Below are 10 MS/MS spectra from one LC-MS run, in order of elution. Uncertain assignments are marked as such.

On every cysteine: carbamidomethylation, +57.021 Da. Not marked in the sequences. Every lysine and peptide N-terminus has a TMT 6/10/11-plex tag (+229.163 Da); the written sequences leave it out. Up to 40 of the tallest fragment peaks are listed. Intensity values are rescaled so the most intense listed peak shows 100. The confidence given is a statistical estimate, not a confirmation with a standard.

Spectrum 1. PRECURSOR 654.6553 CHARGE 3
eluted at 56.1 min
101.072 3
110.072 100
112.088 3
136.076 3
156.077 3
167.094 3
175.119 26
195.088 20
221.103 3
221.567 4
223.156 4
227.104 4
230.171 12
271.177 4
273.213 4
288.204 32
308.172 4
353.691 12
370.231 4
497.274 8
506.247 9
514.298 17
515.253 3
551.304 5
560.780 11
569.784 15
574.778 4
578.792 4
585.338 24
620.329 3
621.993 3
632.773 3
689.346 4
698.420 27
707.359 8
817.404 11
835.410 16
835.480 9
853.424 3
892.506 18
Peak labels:
imm(Q): 101.07
imm(H): 110.07
imm(R-NH3): 112.09
imm(Y): 136.08
int. HG-CO: 167.09
y1: 175.12
int. HG: 195.09
int. PE: 227.10
tag ion: 230.17
y2-NH3: 271.18
a1: 273.21
y2: 288.20
int. GHL: 308.17
b2-H2O: 370.23
y4-NH3: 497.27
y4: 514.30
b8-H3PO4(2+): 515.25
b3: 551.30
y5: 585.34
b4-H3PO4: 620.33
precursor-H3PO4(3+): 621.99
b9(2+): 632.77
y6: 698.42
b5-H3PO4: 707.36
b6-H3PO4: 835.41
y7: 835.48
y8: 892.51
Interpretation: ASYS[Phospho]SQHGHLAPELR
Certainty: about even, 45%
Other possibilities: ASYSS[Phospho]QHGHLAPELR (about even, 45%); AS[Phospho]YSSQHGHLAPELR (less likely, 10%)
Protein: Catenin delta-2 (Ctnnd2, O35927); Taxon: Mus musculus

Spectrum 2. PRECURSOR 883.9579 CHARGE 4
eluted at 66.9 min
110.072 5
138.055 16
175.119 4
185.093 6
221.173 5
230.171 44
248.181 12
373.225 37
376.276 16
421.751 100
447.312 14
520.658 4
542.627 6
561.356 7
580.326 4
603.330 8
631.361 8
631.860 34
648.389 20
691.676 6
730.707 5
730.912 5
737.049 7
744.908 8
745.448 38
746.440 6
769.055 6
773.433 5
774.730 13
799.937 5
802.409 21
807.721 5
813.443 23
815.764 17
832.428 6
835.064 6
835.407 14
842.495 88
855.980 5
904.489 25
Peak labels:
imm(H): 110.07
int. PS: 185.09
tag ion: 230.17
y5(2+): 373.23
y1: 376.28
y6(2+): 421.75
y2: 447.31
b11(3+): 542.63
y3: 561.36
b12(3+): 580.33
y4-NH3: 631.36
b8(2+): 631.86
y4: 648.39
b10(2+): 744.91
y5: 745.45
b11(2+): 813.44
y6: 842.50
b13-H3PO4(2+): 904.49
Interpretation: NSSAQSTKPEHLS[Phospho]PSSENTAVPPSNAK
Certainty: highly likely, 85%
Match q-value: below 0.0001; Protein: Adenomatous polyposis coli protein (Apc, Q61315); Taxon: Mus musculus

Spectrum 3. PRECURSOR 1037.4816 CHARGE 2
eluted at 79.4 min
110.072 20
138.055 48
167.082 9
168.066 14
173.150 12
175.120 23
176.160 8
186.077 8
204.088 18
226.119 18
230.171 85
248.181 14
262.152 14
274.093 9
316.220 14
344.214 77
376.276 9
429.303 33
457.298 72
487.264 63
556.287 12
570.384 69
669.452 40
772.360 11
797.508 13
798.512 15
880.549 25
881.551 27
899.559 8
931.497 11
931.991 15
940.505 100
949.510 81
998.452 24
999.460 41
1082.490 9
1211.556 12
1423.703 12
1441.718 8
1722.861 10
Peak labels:
y1: 175.12
int. PQ: 226.12
tag ion: 230.17
y2: 262.15
a1: 316.22
b1: 344.21
a2: 429.30
b2: 457.30
y4: 487.26
y5-H3PO4: 556.29
b3: 570.38
b4: 669.45
y7-H3PO4: 772.36
b5: 797.51
b6-H3PO4: 880.55
b6-H3PO4+i: 881.55
y9-H3PO4: 998.45
Interpretation: NILVQT[Phospho]PESES[Phospho]PQSR
Certainty: almost certain, 98%
Protein: E3 ubiquitin-protein ligase TRIM9 (Trim9, Q8C7M3); Taxon: Mus musculus

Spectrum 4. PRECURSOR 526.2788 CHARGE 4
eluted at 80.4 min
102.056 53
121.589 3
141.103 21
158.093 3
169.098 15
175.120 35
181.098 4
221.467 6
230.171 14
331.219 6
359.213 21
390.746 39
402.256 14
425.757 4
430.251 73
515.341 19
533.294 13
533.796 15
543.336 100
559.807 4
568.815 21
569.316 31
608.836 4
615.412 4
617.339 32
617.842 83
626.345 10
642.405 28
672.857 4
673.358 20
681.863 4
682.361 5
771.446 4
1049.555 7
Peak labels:
imm(E): 102.06
int. PA-CO: 141.10
y1-NH3: 158.09
int. PA: 169.10
y1: 175.12
tag ion: 230.17
a1: 331.22
b1: 359.21
y7(2+): 390.75
a2: 402.26
b2: 430.25
a3: 515.34
y10-H3PO4(2+): 533.29
y10-H3PO4(2+)+i: 533.80
b3: 543.34
y11-H3PO4(2+): 568.82
y12-H3PO4(2+): 617.34
b4: 642.41
y13-H3PO4(2+): 681.86
y13-H3PO4(2+)+i: 682.36
b5: 771.45
Interpretation: EALVEPASES[Phospho]PRPALAR
Certainty: highly likely, 95%
Other possibilities: EALVEPAS[Phospho]ESPRPALAR (less likely, 5%)
Protein: Na(+)/H(+) exchange regulatory cofactor NHE-RF1 (Nherf1, P70441); Taxon: Mus musculus

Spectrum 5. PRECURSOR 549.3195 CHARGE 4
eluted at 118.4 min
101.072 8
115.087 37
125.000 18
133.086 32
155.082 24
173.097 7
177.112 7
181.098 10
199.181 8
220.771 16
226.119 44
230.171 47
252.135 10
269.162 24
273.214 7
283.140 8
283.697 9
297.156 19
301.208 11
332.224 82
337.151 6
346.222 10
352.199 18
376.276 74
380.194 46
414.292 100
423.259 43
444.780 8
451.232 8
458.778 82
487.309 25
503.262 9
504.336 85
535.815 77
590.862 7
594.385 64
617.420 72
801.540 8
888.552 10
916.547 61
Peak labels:
imm(Q): 101.07
int. PG: 155.08
int. PQ: 226.12
tag ion: 230.17
int. PPG: 252.14
a1: 273.21
int. GPQ: 283.14
int. PQA: 297.16
b1: 301.21
y1: 376.28
int. PGPQ: 380.19
b2: 414.29
int. PGPQA: 451.23
y2-NH3: 487.31
y2: 504.34
y9(2+): 590.86
b4-H3PO4: 594.39
y3: 617.42
y5: 801.54
b8-H3PO4: 916.55
Interpretation: ALPT[Phospho]PPGAPGPQAILQK
Certainty: almost certain, 99%
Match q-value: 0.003; Protein: WAS/WASL-interacting protein family member 3 (Wipf3, P0C7L0); Taxon: Mus musculus

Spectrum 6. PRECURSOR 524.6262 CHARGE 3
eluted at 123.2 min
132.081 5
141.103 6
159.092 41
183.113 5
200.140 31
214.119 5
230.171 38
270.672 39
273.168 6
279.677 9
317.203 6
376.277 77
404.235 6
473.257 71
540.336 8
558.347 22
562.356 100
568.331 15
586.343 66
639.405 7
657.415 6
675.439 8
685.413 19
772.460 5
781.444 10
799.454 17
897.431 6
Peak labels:
imm(W): 159.09
int. VN: 214.12
tag ion: 230.17
y2-NH3(2+): 273.17
b1: 317.20
y1: 376.28
b2: 404.24
b3-H3PO4: 473.26
y2: 562.36
b4-H3PO4: 586.34
y3: 675.44
b5-H3PO4: 685.41
y4-NH3: 772.46
b6-H3PO4: 799.45
b6: 897.43
Interpretation: SSS[Phospho]LVNLWK
Certainty: highly likely, 95%
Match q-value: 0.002; Protein: Metabotropic glutamate receptor 5 (Grm5, Q3UVX5); Taxon: Mus musculus

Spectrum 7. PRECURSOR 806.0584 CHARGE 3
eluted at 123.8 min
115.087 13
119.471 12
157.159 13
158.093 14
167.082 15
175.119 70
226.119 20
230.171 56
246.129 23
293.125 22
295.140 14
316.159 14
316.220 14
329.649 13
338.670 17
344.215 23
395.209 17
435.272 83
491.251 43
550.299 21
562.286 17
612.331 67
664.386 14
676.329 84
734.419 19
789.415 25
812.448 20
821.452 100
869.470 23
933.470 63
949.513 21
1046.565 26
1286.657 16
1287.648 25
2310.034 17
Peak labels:
y1-NH3: 158.09
y1: 175.12
int. PQ: 226.12
tag ion: 230.17
a1: 316.22
b1: 344.22
y3: 435.27
b2: 491.25
y4: 550.30
b3: 562.29
b4-CH4SO: 612.33
b4: 676.33
y6: 734.42
b5: 789.42
b6-CH4SO: 812.45
y7: 821.45
b7-CH4SO: 869.47
b7: 933.47
y8: 949.51
y9: 1046.57
y12-H3PO4: 1286.66
Interpretation: NM[Oxidation]ANLSGVNGS[Phospho]PQSALDFIR
Certainty: almost certain, 98%
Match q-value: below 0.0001; Protein: Glutamate receptor ionotropic, NMDA 2B (Grin2b, Q01097); Taxon: Mus musculus

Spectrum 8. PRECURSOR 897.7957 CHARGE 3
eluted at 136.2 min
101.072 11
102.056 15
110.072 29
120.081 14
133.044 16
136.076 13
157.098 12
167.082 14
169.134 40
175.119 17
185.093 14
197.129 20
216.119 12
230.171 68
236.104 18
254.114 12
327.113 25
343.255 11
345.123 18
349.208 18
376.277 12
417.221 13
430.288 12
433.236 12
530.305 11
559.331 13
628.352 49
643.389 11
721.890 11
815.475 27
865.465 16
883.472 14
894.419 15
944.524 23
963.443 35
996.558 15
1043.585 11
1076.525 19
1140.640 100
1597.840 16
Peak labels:
imm(Q): 101.07
imm(E): 102.06
imm(C(cam)): 133.04
int. PS-CO: 157.10
int. PS-H2O: 167.08
int. PV-CO: 169.13
y1: 175.12
int. PS: 185.09
int. PV: 197.13
tag ion: 230.17
int. PSC-H2O: 327.11
b1: 343.26
int. PSC: 345.12
y6-NH3(2+): 349.21
y3: 417.22
b2: 430.29
y4: 530.31
b3: 559.33
b4-H3PO4: 628.35
y5: 643.39
y7: 815.48
b7-H3PO4: 883.47
b6: 894.42
y8: 944.52
b7-H2O: 963.44
b8-H3PO4: 996.56
y9: 1043.59
b8-H2O: 1076.53
y10: 1140.64
y14: 1597.84
Interpretation: LSES[Phospho]PASLPSCLPVETALINQR
Certainty: almost certain, 99%
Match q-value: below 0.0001; Protein: Autophagy-related protein 2 homolog A (Atg2a, Q6P4T0); Taxon: Mus musculus

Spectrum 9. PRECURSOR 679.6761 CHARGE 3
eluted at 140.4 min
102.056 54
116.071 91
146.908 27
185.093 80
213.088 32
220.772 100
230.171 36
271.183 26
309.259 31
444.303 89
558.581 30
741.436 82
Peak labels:
imm(E): 102.06
y1: 116.07
y2-H3PO4: 185.09
tag ion: 230.17
b2: 444.30
b5: 741.44
Interpretation: LTPAEEESNSLQLLS[Phospho]P
Certainty: more likely than not, 80%
Other possibilities: LTPAEEESNS[Phospho]LQLLSP (less likely, 5%); LTPAEEES[Phospho]NSLQLLSP (less likely, 5%)
Protein: Metaxin (Mtx3, D3YTP3); Taxon: Mus musculus

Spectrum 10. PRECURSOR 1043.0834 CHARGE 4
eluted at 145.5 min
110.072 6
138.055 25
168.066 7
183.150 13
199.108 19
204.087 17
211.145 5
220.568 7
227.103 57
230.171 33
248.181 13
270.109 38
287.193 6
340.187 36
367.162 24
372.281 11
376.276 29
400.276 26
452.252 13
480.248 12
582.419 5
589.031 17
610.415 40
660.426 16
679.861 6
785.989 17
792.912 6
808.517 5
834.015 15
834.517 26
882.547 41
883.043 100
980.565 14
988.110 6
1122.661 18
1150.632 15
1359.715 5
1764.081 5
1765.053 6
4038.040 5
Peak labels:
tag ion: 230.17
int. PGD: 270.11
b1: 287.19
int. PEL: 340.19
int. PGDP: 367.16
a2: 372.28
y1: 376.28
b2: 400.28
int. PGDPL: 480.25
a4: 582.42
b4: 610.42
y4: 660.43
b6: 808.52
y11(2+): 834.02
y11(2+)+i: 834.52
y12(2+): 882.55
b8: 980.57
b10-H3PO4: 1150.63
y12: 1764.08
Interpretation: GIPLPTGDTS[Phospho]PEPELLPGDPLPPPKEVINGNIK
Certainty: more likely than not, 75%
Other possibilities: GIPLPTGDT[Phospho]SPEPELLPGDPLPPPKEVINGNIK (less likely, 15%)
Protein: Eukaryotic translation initiation factor 3 subunit G (Eif3g, Q9Z1D1); Taxon: Mus musculus

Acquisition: Origin (species): Mus musculus. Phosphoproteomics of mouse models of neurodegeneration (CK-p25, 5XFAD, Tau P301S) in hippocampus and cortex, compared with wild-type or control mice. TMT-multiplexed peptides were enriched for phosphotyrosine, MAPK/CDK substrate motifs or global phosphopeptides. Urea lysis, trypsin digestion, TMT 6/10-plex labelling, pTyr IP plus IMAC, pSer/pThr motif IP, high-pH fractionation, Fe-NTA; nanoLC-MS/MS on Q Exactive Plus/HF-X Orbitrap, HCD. The sample: method: TMT labelled, phosphopeptide enrichment, LC-MS/MS. The digestion used trypsin. The method of fragmentation was HCD.